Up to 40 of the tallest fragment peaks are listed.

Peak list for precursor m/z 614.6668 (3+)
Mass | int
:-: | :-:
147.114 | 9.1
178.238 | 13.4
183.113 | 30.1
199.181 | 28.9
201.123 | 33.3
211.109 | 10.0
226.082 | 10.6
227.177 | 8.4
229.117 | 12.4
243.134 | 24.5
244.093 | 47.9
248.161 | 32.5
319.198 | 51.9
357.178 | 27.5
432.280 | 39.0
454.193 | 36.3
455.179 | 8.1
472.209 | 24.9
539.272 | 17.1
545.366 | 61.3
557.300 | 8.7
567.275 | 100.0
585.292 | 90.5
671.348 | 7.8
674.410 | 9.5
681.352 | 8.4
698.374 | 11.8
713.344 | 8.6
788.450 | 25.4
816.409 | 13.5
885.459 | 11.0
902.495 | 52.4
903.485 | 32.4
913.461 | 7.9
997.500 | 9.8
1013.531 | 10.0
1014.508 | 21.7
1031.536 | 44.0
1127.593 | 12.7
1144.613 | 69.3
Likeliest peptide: EVENLILENNELLATK - 0.99
Modifications: none
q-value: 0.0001
Stretches of unproven order: E1-V2, E3-N4
Matched peaks: 147.11 (y1); 199.18 (internal LI-CO); 201.12 (a2); 211.11 (b2-H2O); 226.08 (internal EN-H2O); 227.18 (internal LI); 229.12 (b2); 243.13 (internal LE); 244.09 (internal EN); 248.16 (y2); 319.20 (y3); 357.18 (internal ENL); 432.28 (y4); 454.19 (b4-H2O); 455.18 (b4-NH3); 472.21 (b4); 545.37 (y5); 567.28 (b5-H2O); 585.29 (b5); 674.41 (y6); 681.35 (b6-NH3); 698.37 (b6); 788.45 (y7); 885.46 (y8-NH3); 902.50 (y8); 1013.53 (y9-H2O); 1014.51 (y9-NH3); 1031.54 (y9); 1127.59 (y10-NH3); 1144.61 (y10)

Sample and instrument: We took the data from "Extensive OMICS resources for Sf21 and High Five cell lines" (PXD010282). Species in the dataset: Spodoptera frugiperda and Trichoplusia ni. Sample details: strain: High Five; material: cells; extract: tryptic peptides, high pH reversed-phase prefractionated; method: MaxQuant Andromeda peak list, HCD FTMS. The peptides come from proteins digested with trypsin. Note that fragments of known charge are reported as if singly charged.